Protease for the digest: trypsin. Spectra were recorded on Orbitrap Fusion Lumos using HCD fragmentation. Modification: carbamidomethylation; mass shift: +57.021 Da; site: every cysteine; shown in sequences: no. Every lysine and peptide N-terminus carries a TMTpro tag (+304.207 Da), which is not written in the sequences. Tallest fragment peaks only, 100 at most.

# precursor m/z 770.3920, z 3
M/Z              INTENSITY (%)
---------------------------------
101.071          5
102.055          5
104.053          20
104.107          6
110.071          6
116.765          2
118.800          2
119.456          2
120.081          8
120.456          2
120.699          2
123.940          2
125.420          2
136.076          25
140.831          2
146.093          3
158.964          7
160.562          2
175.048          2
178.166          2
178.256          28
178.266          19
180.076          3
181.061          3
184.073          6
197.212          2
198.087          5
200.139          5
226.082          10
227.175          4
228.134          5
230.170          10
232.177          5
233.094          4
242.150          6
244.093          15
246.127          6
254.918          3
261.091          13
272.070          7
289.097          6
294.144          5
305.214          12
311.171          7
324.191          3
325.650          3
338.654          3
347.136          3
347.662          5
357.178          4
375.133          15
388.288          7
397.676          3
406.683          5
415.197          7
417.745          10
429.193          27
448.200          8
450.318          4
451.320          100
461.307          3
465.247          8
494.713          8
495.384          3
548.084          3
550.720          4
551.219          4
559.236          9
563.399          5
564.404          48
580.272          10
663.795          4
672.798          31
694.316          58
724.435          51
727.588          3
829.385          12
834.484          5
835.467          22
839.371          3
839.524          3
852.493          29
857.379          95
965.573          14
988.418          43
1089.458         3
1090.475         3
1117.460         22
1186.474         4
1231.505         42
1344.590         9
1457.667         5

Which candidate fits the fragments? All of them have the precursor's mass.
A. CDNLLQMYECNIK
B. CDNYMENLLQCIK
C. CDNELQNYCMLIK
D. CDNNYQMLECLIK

B (CDNYMENLLQCIK).

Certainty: 99%
Identified fragments:
* 101.071 = imm Q
* 102.055 = imm E
* 104.053 = imm M
* 136.076 = imm Y
* 200.139 = NL-CO internal
* 226.082 = EN-H2O internal
* 227.175 = LL internal
* 228.134 = NL internal
* 233.094 = ME-CO internal
* 242.150 = LQ internal
* 244.093 = EN internal
* 261.091 = ME internal
* 289.097 = QC internal
* 305.214 = whole tag
* 357.178 = ENL internal
* 375.133 = MEN internal
* 451.320 = y1
* 465.247 = b1
* 564.404 = y2
* 580.272 = b2
* 694.316 = b3
* 724.435 = y3
* 829.385 = a4
* 834.484 = y4-H2O
* 835.467 = y4-NH3
* 839.371 = b4-H2O
* 852.493 = y4
* 857.379 = b4
* 965.573 = y5
* 988.418 = b5
* 1117.460 = b6
* 1231.505 = b7
* 1344.590 = b8
* 1457.667 = b9